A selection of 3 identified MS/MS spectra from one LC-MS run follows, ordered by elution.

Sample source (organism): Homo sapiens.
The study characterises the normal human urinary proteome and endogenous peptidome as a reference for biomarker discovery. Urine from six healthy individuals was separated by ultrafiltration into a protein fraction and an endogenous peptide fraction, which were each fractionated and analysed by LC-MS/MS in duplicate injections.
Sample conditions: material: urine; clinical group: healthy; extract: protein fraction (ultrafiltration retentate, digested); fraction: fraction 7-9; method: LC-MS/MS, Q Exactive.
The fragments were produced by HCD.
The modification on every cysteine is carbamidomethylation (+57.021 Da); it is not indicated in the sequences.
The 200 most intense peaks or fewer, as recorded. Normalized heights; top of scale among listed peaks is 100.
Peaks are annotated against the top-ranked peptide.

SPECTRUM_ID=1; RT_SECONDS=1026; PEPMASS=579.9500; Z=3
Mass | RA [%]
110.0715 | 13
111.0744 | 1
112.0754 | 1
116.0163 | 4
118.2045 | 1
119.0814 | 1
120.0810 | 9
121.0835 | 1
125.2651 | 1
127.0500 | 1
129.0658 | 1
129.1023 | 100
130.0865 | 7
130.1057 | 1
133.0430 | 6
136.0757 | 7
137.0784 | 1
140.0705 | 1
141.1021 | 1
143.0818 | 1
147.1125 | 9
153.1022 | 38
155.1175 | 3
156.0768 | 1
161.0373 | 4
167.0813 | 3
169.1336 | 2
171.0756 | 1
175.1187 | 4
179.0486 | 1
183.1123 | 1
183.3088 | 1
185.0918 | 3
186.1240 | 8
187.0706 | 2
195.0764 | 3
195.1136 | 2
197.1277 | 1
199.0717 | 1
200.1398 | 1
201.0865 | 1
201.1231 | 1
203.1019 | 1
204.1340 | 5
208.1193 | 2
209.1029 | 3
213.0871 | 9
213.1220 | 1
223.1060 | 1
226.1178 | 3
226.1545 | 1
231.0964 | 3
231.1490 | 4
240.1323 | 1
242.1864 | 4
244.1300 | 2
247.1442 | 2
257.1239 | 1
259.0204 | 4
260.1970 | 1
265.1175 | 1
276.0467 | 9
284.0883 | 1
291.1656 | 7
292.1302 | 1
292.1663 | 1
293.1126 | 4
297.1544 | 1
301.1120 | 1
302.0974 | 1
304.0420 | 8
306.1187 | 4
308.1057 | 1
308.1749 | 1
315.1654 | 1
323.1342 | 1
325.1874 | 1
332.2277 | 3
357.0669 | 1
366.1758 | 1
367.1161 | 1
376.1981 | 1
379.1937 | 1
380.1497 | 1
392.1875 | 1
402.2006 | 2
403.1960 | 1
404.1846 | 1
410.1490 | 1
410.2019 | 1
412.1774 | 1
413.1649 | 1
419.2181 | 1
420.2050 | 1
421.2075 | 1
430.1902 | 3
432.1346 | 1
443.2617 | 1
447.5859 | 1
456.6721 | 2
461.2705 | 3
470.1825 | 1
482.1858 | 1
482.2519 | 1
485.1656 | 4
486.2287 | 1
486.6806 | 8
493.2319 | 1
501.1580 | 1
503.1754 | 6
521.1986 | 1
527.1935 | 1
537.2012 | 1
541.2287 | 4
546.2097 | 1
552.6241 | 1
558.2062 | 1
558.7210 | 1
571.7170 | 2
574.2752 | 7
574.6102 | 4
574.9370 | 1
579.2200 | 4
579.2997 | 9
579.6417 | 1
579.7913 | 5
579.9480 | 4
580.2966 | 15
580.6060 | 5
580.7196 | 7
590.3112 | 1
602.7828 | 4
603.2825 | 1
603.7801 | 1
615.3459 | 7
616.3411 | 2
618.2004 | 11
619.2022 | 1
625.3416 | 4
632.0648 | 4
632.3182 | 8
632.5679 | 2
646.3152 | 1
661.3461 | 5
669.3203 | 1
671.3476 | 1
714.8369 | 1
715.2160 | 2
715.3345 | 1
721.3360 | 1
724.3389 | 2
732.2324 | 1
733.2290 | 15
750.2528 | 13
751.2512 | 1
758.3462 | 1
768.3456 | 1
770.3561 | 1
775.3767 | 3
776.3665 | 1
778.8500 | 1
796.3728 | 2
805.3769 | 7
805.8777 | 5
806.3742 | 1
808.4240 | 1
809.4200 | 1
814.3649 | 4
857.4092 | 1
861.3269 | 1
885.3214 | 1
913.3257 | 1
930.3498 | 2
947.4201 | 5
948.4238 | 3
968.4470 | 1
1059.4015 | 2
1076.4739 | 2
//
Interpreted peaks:
y1-H2O 129.10
y1-NH3 130.09
y1-H2O isotope 130.11
imm C(cam) 133.04
imm Y 136.08
imm Y isotope 137.08
y1 147.11
y2-H2O 186.12
y2 204.13
y3 291.17
y3 isotope 292.17
y6 2+ 308.17
y4-NH3 402.20
b3-H2O 403.20
b3-NH3 404.18
y4 419.22
b3 421.21
parent-NH3 3+ 574.28
parent-NH3 3+ isotope 574.61
y11 2+ 602.78
y11 2+ isotope 603.28
y11 2+ 2nd isotope 603.78
y6 615.35
y13-H2O 2+ 714.84
y13-H2O 2+ isotope 715.33
b12 2+ 724.34
y7-NH3 758.35
y7 775.38
b14 2+ 796.37
y14 2+ 805.38
y14 2+ isotope 805.88
y14 2+ 2nd isotope 806.37
y9 947.42
y9 isotope 948.42
y10 1076.47
Assignment: KYEIKEGDCPVQSGK
Confidence in the match: 90%

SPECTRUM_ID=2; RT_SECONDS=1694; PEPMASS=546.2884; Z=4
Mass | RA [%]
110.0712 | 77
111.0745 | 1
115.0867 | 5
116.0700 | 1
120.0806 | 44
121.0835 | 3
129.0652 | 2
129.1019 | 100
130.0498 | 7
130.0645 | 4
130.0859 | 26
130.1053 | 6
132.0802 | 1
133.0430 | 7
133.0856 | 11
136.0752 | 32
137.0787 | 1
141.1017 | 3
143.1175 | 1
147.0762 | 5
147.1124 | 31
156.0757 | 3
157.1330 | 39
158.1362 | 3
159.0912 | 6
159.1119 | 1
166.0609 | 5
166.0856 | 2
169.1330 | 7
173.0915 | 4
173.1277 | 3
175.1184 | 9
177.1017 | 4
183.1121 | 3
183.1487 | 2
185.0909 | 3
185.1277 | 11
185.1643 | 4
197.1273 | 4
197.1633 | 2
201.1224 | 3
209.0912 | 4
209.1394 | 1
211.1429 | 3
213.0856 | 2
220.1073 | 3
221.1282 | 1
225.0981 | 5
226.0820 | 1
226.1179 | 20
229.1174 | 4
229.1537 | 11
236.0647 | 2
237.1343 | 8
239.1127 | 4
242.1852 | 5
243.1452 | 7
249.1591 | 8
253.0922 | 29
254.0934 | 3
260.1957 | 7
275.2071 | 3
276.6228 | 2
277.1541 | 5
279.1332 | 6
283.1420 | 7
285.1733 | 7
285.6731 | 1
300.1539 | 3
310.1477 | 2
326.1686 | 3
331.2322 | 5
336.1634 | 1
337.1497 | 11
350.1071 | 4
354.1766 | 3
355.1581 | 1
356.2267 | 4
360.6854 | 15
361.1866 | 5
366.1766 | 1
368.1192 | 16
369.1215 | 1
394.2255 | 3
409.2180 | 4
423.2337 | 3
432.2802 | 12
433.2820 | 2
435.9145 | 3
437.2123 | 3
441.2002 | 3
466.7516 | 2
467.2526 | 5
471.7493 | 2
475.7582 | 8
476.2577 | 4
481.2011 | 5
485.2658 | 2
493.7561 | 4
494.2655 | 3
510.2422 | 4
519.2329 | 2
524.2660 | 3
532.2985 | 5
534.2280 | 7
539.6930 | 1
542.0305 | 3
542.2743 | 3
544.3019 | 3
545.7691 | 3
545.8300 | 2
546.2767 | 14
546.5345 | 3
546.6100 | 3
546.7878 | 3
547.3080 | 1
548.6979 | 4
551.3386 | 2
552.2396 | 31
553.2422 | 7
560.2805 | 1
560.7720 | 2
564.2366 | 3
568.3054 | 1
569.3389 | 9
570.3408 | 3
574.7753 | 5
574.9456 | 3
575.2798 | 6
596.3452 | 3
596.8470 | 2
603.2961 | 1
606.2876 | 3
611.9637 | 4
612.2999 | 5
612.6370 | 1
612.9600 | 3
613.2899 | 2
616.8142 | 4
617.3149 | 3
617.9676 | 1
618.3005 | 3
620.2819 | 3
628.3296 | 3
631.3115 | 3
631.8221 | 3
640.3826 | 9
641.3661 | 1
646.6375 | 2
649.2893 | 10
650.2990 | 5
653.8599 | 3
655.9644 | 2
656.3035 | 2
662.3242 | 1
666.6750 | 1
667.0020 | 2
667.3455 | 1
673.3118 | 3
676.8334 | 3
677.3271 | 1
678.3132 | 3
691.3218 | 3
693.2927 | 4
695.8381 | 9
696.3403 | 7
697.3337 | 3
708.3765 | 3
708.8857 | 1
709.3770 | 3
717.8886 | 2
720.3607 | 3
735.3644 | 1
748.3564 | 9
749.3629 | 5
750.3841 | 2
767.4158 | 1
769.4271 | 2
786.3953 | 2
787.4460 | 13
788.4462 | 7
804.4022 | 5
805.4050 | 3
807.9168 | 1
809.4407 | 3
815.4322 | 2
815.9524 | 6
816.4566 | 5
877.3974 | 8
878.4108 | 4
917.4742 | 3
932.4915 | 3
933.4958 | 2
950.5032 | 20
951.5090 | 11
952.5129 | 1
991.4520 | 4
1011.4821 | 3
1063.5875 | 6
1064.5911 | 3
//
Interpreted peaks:
imm H 110.07
imm H isotope 111.07
imm F 120.08
imm F isotope 121.08
y1-H2O 129.10
y1-NH3 130.09
imm Y 136.08
imm Y isotope 137.08
y1 147.11
a2 157.13
a2 isotope 158.14
int(PV-CO) 169.13
int(TA) 173.09
int(DP-CO) 185.09
b2 185.13
int(PV) 197.13
int(LD-CO) 201.12
int(DP) 213.09
int(DH-CO) 225.10
int(LD) 229.12
int(HT) 239.11
y2-H2O 242.19
int(NK) 243.15
int(IY-CO) 249.16
int(DH) 253.09
int(DH) isotope 254.09
y2 260.20
b5 2+ 276.62
int(IY) 277.15
y5 2+ 285.17
y5 2+ isotope 285.67
b3 300.15
int(AHT) 310.15
int(PVE) 326.17
y3 331.23
int(NKI) 356.23
int(LDH) 366.18
int(DHD) 368.12
int(DHD) isotope 369.12
y7 2+ 394.23
a4 409.22
int(HTAL) 423.23
y4 432.28
y4 isotope 433.28
y11 3+ 435.91
b4 437.21
y8-H2O 2+ 466.75
y8 2+ 475.76
y8 2+ isotope 476.26
int(LDHD) 481.20
int(YFAH) 519.23
y9 2+ 532.30
b5-H2O 534.23
parent-NH3 4+ 542.03
y14 3+ 544.30
b5 552.24
b5 isotope 553.24
int(PVENK) 568.31
y5 569.34
y5 isotope 570.34
y10 2+ 596.35
y10 2+ isotope 596.85
b11 2+ 616.81
b11 2+ isotope 617.31
b16 3+ 617.97
y16 3+ 628.33
b6 649.29
y17 3+ 666.68
y12-NH3 2+ 709.38
y12 2+ 717.89
a7 720.36
b7 748.36
b7 isotope 749.36
y13 2+ 767.42
y7-H2O 769.43
y7 787.45
y7 isotope 788.45
y14 2+ 815.95
y14 2+ isotope 816.46
b8 877.40
y8-H2O 932.49
y8-H2O isotope 933.50
y8 950.50
y8 isotope 951.51
y8 2nd isotope 952.51
b9 991.45
y9 1063.59
y9 isotope 1064.59
Assignment: ALDHDPVENKIYFAHTALK
Confidence in the match: 99%

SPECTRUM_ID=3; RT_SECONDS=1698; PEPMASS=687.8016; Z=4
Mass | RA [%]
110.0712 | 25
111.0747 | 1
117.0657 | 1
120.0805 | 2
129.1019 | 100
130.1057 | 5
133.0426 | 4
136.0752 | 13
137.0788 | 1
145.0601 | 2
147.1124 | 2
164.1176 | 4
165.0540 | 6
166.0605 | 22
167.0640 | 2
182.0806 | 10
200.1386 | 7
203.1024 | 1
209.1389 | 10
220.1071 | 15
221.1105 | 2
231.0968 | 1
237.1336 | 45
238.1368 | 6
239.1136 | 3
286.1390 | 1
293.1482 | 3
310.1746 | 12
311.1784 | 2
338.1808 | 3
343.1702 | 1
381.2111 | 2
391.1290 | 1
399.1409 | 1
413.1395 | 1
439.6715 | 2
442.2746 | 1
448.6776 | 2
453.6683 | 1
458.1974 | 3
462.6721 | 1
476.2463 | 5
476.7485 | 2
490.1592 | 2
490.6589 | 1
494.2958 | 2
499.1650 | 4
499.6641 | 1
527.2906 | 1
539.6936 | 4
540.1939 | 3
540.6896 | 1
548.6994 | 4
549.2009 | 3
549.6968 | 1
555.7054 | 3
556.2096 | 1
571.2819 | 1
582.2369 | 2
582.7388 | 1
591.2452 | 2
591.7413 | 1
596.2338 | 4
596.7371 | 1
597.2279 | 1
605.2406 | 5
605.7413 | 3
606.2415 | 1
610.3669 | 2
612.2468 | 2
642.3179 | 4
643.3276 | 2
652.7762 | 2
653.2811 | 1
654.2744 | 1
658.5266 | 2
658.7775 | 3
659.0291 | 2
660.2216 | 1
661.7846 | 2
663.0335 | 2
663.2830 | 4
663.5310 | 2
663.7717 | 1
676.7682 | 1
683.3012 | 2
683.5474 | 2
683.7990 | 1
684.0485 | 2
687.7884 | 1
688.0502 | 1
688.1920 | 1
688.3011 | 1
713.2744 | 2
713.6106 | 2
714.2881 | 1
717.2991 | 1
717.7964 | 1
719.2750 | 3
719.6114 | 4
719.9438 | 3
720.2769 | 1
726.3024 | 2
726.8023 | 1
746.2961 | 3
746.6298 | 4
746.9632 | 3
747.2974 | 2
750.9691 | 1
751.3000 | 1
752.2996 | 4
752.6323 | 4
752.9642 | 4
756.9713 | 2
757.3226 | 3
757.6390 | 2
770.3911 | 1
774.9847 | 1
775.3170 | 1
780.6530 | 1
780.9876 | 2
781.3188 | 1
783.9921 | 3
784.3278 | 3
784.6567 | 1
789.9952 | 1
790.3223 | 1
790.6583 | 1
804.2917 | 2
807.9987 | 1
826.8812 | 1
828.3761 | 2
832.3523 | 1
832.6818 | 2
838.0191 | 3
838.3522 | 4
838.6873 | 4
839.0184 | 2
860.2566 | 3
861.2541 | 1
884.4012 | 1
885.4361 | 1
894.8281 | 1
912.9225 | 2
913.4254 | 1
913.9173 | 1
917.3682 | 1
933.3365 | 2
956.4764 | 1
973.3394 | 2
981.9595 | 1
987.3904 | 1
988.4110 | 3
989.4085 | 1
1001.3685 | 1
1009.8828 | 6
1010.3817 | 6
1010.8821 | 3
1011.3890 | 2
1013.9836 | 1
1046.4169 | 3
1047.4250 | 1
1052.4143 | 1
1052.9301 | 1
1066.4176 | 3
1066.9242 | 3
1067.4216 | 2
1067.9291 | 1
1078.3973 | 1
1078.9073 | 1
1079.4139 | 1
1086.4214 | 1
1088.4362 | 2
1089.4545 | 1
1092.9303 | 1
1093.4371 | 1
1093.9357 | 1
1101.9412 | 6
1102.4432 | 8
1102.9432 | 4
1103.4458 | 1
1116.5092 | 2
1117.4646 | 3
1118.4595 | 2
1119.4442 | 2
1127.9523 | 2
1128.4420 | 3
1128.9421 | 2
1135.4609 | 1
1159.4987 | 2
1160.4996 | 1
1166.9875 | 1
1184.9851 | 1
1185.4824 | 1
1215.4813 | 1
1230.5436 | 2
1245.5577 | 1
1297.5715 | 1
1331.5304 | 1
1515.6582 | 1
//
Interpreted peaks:
imm H 110.07
imm H isotope 111.07
imm C(cam) 133.04
imm Y 136.08
imm Y isotope 137.08
y1 182.08
a2 209.14
b2 237.13
b2 isotope 238.14
int(GDL) 286.14
y2-NH3 293.15
y2 310.17
y2 isotope 311.18
b3 338.18
int(DRA) 343.17
y3 381.21
int(TEC) 391.13
b7-H2O 2+ 453.67
int(ADDR) 458.20
b7 2+ 462.67
y8 2+ 476.25
y8 2+ isotope 476.75
y4 494.30
b9-H2O 2+ 539.69
b9-H2O 2+ isotope 540.19
b9 2+ 548.70
b9 2+ isotope 549.20
b10-H2O 2+ 596.23
b10-H2O 2+ isotope 596.74
b10 2+ 605.24
b10 2+ isotope 605.74
b10 2+ 2nd isotope 606.24
b11-H2O 2+ 652.78
b11-H2O 2+ isotope 653.28
b11 2+ 661.78
y22 4+ 663.03
y22 4+ isotope 663.28
y22 4+ 2nd isotope 663.53
parent-H2O 4+ 683.30
parent-NH3 4+ 683.55
parent-NH3 4+ isotope 683.80
parent-NH3 4+ 2nd isotope 684.05
b12-H2O 2+ 717.30
b12-H2O 2+ isotope 717.80
b12 2+ 726.30
b12 2+ isotope 726.80
b19 3+ 752.30
b19 3+ isotope 752.63
b19 3+ 2nd isotope 752.96
b20 3+ 790.00
y21 3+ 838.02
y21 3+ isotope 838.35
y21 3+ 2nd isotope 838.69
y21 3+ 3rd isotope 839.02
y16 2+ 912.92
y16 2+ isotope 913.43
b19 2+ 1127.95
y11 1297.57
Assignment: VHTECCHGDLLECADDRADLAKY
Confidence in the match: 99%